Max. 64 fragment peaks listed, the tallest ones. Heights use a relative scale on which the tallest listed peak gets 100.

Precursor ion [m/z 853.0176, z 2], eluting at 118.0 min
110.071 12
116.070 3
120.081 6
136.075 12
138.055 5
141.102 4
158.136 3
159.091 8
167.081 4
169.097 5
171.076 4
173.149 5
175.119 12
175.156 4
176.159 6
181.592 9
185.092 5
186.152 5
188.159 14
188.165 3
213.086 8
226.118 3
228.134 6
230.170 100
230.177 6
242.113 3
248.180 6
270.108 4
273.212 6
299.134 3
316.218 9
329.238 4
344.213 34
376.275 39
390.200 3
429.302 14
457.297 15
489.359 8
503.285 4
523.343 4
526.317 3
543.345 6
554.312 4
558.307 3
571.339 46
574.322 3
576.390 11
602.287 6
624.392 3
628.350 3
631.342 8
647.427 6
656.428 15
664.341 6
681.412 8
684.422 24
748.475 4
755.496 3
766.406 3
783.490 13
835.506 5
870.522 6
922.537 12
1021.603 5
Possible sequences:
1. (+229.16)-NLNLVSSTASIK(+229.16), probability 99%
Chemical formula: C69[13C]8H135N17[15N]2O23
Precursor mass error: +1.1 ppm
Matched intensity: 64%
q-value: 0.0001
Order not fixed by the main ion series: none
Ions assigned: int. LN (228.13); intact tag (230.17); a1 (316.22); b1 (344.21); y1 (376.28); a2 (429.30); b2 (457.30); y2 (489.36); a3 (543.35); b3-NH3 (554.31); b3 (571.34); y3 (576.39); y4 (647.43); a4 (656.43); y11++ (681.41); b4 (684.42); y5 (748.48); a5 (755.50); b5 (783.49); y6 (835.51); b6 (870.52); y7 (922.54); y8 (1021.60)

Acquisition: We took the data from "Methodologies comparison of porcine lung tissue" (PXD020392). Taxonomy: Sus scrofa domesticus. Sample details: material: lung tissue; tmt mix: control and hydrogen sulfide inhalation lung samples; fraction: fraction 4. The peptides come from proteins digested with trypsin. Instrument used: Orbitrap Fusion Lumos. Fragmentation used: HCD.